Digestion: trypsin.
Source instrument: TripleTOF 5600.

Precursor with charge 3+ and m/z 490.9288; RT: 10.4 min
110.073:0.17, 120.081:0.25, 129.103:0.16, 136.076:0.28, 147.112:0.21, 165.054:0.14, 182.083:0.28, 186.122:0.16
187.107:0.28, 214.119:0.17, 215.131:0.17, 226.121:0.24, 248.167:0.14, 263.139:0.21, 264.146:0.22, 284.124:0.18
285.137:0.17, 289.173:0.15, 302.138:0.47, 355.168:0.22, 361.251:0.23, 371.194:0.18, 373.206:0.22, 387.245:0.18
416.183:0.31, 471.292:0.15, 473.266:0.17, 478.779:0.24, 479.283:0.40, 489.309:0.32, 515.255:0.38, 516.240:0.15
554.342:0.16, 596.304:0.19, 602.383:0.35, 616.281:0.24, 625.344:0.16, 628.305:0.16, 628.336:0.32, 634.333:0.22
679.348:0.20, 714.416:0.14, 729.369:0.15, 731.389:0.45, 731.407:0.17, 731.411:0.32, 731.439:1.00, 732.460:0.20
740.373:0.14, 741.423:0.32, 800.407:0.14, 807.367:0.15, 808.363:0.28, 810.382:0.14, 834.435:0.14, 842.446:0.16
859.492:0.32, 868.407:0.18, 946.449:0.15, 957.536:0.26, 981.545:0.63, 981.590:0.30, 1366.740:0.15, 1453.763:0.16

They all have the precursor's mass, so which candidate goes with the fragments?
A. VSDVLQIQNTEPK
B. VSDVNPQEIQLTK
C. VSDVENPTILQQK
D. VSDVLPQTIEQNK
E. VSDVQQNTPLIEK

Choice B, VSDVNPQEIQLTK.

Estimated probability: 0.90
Identified fragments:
- y6, 731.439
- b3, 302.138
- b5, 515.255
- y5, 602.383
- y7, 859.492
- y4, 489.309
- int. SDVN, 416.183
- b2, 187.107
- y8++, 478.779
- y3, 361.251
- y11-NH3++, 634.333
- y1, 147.112
- b3-H2O, 284.124
- int. QEI, 371.194
- y1-H2O, 129.103
- y7-NH3, 842.446
- y4-H2O, 471.292
- b7, 740.373
- y6-NH3, 714.416
- y2, 248.167